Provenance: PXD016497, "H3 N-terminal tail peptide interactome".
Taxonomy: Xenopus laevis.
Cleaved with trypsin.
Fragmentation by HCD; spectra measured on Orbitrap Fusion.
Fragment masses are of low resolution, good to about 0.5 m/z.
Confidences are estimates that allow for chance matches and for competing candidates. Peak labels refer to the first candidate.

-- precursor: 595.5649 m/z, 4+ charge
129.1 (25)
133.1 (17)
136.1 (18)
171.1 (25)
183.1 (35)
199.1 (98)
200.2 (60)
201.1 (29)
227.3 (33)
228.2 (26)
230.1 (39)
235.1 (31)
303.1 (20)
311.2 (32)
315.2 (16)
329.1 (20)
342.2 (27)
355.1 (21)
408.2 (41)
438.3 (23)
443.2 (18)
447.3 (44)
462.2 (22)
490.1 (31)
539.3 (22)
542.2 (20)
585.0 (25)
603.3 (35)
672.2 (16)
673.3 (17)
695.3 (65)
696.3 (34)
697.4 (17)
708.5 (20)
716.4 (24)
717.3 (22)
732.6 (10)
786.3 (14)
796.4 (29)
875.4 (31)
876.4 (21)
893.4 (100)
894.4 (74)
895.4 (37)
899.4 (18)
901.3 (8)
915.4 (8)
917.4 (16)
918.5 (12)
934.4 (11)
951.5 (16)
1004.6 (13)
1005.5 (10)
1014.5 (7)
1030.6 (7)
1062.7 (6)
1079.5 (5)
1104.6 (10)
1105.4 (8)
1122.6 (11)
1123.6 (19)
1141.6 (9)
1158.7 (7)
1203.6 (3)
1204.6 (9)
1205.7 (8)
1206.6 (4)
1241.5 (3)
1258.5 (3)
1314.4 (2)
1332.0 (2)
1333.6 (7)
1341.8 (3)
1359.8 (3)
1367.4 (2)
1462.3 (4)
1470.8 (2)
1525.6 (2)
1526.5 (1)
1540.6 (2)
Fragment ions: 129.1 y1-H2O; 199.1 a2; 227.3 b2; 342.2 b3; 408.2 y3; 447.3 y8^2+; 539.3 y4; 603.3 b6; 695.3 y6; 696.3 y6 iso1; 716.4 b7; 796.4 y7; 875.4 y8-H2O; 893.4 y8; 899.4 b9-H2O; 917.4 b9 or y17^2+; 1030.6 b10; 1104.6 y10-H2O; 1105.4 y10-H2O iso1; 1122.6 y10; 1158.7 b11; 1203.6 y11-H2O; 1204.6 y11-NH3; 1341.8 b13-NH3
Plausible peptides:
1) LLDFGGLSNLQVTQPTVGMNFK (prob. 99%)
Modified residues: none | Elemental formula: C107H171N27O32S | Monoisotopic mass: 2378.2304 Da | Matched intensity: 42% | Measured neutral mass: 2378.230 Da